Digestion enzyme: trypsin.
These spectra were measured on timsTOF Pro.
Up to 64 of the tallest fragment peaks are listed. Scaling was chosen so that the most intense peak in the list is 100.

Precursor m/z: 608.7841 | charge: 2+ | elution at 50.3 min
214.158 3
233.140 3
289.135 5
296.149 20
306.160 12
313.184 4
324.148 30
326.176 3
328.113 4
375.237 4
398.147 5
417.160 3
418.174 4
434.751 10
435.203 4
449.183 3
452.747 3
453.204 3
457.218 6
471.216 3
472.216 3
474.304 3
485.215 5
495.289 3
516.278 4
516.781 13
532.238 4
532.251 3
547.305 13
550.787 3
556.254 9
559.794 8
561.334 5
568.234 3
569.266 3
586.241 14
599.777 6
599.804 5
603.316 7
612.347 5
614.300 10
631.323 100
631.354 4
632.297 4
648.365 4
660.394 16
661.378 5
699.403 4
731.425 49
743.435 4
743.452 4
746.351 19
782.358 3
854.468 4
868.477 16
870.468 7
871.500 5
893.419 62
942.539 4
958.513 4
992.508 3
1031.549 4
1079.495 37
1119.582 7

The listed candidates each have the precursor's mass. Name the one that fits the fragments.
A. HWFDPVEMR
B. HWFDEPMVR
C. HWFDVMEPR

Answer: A
How many b and y ions match? 10 for A, 7 for B and 8 for C.

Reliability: almost certain, 99%
Peak annotations: 631.323: y5, 893.419: y7, 1079.495: y8, 324.148: b2, 296.149: a2, 746.351: y6, 586.241: b4, 306.160: y2, 614.300: y5-17, 599.777: precursor-18^2, 289.135: y2-17, 418.174: y3-17, 435.203: y3, 471.216: b3, 568.234: b4-18, 782.358: b6, 449.183: WFD internal, 453.204: b3-18